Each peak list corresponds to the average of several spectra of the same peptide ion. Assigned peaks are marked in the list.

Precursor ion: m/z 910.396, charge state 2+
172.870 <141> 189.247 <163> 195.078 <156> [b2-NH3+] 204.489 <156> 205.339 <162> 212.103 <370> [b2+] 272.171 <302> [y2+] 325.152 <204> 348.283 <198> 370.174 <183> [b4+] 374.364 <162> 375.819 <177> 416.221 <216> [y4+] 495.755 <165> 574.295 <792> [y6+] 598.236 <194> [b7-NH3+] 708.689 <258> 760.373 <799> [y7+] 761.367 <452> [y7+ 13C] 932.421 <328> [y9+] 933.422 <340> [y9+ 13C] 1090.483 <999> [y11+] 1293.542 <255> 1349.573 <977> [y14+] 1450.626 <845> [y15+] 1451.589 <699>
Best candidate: NPGTTGSDGTGDWGTGSPR
Confidence: very high, 99%
Modified residues: none; Calculated mass: 1818.7769 Da; Intensity explained: 72%; Stretches of unproven order: N1-P2, G3-T4, G6-D8, G9-T10, G11-D12, G14-T15, G16-S17, P18-R19

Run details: The sample was taken from Mus musculus. Spectra were acquired by HCD fragmentation.